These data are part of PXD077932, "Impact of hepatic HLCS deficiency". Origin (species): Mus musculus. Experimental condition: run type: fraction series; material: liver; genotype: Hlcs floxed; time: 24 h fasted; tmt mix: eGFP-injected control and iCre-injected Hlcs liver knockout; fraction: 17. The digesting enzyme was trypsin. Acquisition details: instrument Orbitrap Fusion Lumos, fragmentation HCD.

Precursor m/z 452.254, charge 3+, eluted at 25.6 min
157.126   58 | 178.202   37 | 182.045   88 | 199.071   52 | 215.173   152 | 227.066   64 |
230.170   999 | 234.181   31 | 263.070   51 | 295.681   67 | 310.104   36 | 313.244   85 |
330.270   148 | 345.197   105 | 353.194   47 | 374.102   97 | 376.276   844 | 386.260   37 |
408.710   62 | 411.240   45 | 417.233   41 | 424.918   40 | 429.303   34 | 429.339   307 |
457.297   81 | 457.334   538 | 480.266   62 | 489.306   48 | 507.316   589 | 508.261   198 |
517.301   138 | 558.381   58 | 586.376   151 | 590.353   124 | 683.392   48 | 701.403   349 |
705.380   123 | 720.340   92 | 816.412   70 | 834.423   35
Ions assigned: 376.276 = y1 +K[TMT6plex]; 507.316 = y2 +M; 457.334 = b2 +K[TMT6plex]V; 586.376 = b3 +E; 701.403 = b4 +D; 489.306 = y2-H2O; 590.353 = y3-CH4SO; 705.380 = y4-CH4SO; 834.423 = y5-CH4SO; 683.392 = b4-H2O; 330.270 = a1; 429.339 = a2; 558.381 = a3; 263.070 = internal DM[Oxidation]; 230.170 = intact tag
Plausible peptides: {"K[TMT6plex]VEDM[Oxidation]MK[TMT6plex]": "high, 85%", "something else": "very low, 15%"}
Modified residues: a TMT 6/10/11-plex tag on K1, oxidation on M5 and a TMT 6/10/11-plex tag on K7; Molecular formula: C52[13C]8H105N11[15N]2O17S2; Matched intensity: 71%; Cleavages seen: 5 of 6; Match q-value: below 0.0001; Protein: Elongation factor 2 (Eef2, P58252); Protein positions: 252-258; Taxon: Mus musculus; Residues whose order the peaks leave open: K1-V2